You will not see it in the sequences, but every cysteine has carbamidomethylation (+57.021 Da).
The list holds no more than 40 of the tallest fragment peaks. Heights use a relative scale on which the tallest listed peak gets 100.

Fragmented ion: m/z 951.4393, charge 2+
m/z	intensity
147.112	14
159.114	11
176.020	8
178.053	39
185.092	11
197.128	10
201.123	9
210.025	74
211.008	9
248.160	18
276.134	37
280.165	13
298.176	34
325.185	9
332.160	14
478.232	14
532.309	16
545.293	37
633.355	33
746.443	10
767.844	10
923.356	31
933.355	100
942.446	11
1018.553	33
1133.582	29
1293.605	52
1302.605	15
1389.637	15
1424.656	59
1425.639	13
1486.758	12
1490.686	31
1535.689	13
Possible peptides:
- TTFQMCDGTNLTGQVTK - confident
Modified residues: only the fixed ones
Molecular formula: C78H128N22O29S2
Theoretical neutral mass: 1900.8659 Da
Precursor mass error: -1.0 ppm
Cleavages seen: 9 of 16
Source protein: GEO07612p1 (Dmel\CG13311, Q9VSQ3)
Measured neutral mass: 1900.864 Da
Fragment assignments: 147.11 [y(1)], 185.09 [b(2)-H2O], 201.12 [internal VT], 248.16 [y(2)], 276.13 [internal FQ], 332.16 [b(3)-H2O], 478.23 [b(4)], 532.31 [y(5)], 633.36 [y(6)], 746.44 [y(7)], 767.84 [y(14)-H2O²⁺], 923.36 [b(8)-H2O], 942.45 [prec-H2O²⁺], 1018.55 [y(10)], 1133.58 [y(11)], 1293.61 [y(12)], 1424.66 [y(13)], 1535.69 [y(14)-NH3]

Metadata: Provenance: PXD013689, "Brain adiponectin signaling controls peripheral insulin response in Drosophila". The sample derives from Drosophila melanogaster. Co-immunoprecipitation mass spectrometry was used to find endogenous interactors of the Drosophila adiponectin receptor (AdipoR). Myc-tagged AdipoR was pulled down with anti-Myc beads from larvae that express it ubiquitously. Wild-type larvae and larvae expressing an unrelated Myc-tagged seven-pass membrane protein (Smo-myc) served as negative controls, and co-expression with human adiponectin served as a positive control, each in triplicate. Digestion was done with trypsin. The instrument in this experiment was Q Exactive.